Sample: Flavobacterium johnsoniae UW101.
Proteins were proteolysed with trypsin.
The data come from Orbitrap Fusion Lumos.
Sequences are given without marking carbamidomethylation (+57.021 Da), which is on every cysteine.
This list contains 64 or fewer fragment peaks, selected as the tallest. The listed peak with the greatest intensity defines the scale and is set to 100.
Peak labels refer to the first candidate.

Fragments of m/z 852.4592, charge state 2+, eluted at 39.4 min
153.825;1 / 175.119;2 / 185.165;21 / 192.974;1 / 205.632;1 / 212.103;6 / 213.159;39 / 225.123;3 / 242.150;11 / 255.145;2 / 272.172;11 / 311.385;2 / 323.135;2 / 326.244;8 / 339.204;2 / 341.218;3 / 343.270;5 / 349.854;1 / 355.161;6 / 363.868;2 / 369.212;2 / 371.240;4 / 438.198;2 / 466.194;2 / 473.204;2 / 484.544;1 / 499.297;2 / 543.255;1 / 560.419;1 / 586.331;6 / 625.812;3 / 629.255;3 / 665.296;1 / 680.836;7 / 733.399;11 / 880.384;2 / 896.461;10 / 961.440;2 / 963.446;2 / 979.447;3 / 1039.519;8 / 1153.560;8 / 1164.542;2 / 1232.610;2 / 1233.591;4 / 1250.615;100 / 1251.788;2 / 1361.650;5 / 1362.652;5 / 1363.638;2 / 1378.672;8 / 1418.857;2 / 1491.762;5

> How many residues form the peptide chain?
Residue count: 14.

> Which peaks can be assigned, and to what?
  175.119 y1
  272.172 y2
  371.240 y3
  499.297 y4
  586.331 y5
  733.399 y6
  896.461 y7
  1039.519 y8
  1153.560 y9
  1250.615 y10
  625.812 y10^2+
  1378.672 y11
  1491.762 y12
  213.159 b2
  326.244 b3
  255.145 y2-NH3
  1232.610 y10-H2O
  1233.591 y10-NH3
  1361.650 y11-NH3
  680.836 y11-H2O^2+
  185.165 a2
  212.103 int PN
  242.150 int LQ
  339.204 int LQP
  341.218 int VLQ
  355.161 int PNE(+14.02)
  665.296 int PNE(+14.02)YF
  1362.652 y11-NH3 M+1

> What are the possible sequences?
IVLQPNE(+14.02)YFSQVPR
Est. probability: 0.90
Other contenders: -

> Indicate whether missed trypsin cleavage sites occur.
Zero.

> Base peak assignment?
The peak at m/z 1250.615 is y10: the last 10 residues (PNEYFSQVPR), charge 1+.

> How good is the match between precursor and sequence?
The m/z should be 852.4594 in theory, so the error is -0.2 ppm.

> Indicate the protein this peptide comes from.
Hypothetical lipoprotein (Fjoh_0823, A5FLQ8), residues 491 to 504.